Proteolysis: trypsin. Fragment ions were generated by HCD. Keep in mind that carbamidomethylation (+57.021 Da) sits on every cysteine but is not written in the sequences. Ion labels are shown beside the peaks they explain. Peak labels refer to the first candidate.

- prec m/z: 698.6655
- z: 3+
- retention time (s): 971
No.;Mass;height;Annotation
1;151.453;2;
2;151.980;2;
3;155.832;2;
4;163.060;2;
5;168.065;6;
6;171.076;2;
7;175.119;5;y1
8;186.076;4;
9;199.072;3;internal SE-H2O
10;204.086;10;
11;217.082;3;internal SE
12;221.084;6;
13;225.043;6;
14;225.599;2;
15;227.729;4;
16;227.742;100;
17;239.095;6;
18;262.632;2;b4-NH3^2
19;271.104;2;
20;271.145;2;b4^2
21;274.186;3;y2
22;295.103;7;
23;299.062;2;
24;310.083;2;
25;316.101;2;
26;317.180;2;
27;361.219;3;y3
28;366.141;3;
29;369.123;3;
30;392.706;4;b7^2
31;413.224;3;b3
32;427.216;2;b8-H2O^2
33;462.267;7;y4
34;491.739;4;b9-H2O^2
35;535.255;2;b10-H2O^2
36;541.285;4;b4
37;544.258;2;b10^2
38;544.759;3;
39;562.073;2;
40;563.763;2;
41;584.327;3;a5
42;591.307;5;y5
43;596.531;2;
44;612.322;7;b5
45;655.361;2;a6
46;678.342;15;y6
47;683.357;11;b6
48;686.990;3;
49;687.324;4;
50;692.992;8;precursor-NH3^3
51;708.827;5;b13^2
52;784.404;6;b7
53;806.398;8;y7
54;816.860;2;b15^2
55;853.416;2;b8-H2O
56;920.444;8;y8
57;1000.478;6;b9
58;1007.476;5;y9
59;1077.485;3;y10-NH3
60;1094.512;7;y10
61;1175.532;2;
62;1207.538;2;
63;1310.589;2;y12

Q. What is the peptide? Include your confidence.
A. RQQQAATSESSNQSETSVR
Probability correct: 0.99
Next best: none found

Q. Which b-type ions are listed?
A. b3, b4, b5, b6, b7, b9, b10, b13 and b15.

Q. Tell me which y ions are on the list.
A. y1, y2, y3, y4, y5, y6, y7, y8, y9, y10 and y12.

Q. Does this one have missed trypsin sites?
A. Count: 1. Location: after R1.